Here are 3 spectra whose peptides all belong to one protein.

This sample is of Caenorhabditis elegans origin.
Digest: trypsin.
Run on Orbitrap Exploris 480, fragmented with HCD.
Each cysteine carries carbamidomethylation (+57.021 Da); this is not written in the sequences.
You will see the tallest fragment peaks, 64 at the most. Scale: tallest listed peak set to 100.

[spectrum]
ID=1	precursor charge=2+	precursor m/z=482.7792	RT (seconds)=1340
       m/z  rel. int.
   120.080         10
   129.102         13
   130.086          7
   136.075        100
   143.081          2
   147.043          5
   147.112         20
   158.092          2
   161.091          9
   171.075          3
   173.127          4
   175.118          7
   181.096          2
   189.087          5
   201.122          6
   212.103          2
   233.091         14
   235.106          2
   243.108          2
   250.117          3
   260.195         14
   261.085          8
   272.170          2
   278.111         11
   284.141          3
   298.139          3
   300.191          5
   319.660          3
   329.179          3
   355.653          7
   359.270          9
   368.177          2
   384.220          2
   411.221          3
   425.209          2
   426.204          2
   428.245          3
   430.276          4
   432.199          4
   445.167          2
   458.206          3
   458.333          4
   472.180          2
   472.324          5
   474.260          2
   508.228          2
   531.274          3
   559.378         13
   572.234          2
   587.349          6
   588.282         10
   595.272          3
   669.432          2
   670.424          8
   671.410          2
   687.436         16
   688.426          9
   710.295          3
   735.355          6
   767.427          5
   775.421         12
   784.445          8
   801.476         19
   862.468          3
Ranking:
* YNQTVVLK: 90%
Labelled peaks:
136.075,immonium Y
147.112,y1
801.476,y7
687.436,y6
260.195,y2
559.378,y5
129.102,y1-H2O
278.111,b2
261.085,b2-NH3
784.445,y7-NH3
130.086,y1-NH3
201.122,int TV
300.191,int TVV
458.333,y4
173.127,int TV-CO
250.117,a2
329.179,int QTV
428.245,int QTVV
243.108,int NQ
474.260,prec-NH3 2+
669.432,y6-H2O

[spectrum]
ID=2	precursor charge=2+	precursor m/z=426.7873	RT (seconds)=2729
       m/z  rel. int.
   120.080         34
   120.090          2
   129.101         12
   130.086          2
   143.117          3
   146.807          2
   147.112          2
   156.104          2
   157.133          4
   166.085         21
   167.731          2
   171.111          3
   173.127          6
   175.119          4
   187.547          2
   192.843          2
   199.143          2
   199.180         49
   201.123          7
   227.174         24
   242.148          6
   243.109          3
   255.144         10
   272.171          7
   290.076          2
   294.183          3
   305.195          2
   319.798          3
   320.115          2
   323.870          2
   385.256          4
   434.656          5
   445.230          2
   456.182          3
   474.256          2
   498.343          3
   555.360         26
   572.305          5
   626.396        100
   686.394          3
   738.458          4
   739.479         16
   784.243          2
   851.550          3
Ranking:
* LLAGLLPR: 99%
Labelled peaks:
626.396,y6
199.180,a2
555.360,y5
227.174,b2
739.479,y7
255.144,y2-NH3
272.171,y2
242.148,int LAG
175.119,y1
385.256,y3
143.117,int GL-CO
171.111,int GL
498.343,y4
305.195,y6-NH3 2+

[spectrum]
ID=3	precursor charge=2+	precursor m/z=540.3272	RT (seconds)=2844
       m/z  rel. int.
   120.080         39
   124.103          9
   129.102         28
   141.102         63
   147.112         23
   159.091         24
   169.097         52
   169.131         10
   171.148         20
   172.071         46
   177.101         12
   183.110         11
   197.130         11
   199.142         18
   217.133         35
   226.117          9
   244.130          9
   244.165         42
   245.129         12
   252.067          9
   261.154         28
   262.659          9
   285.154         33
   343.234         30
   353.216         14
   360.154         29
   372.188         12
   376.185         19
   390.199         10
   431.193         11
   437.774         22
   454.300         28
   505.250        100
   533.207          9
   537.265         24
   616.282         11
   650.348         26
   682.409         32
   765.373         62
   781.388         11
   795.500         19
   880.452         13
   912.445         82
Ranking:
* GNLILDPLPK: 99%
Labelled peaks:
172.071,b2
244.165,y2
285.154,b3
682.409,y6
454.300,y4
129.102,y1-H2O
147.112,y1
795.500,y7

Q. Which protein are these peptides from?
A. Probable cleavage and polyadenylation specificity factor subunit 2 (cpsf-2, O17403).

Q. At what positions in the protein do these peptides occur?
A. YNQTVVLK (131-138), LLAGLLPR (586-593), GNLILDPLPK (756-765).

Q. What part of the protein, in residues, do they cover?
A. A total of 26 of 843 residues (3%).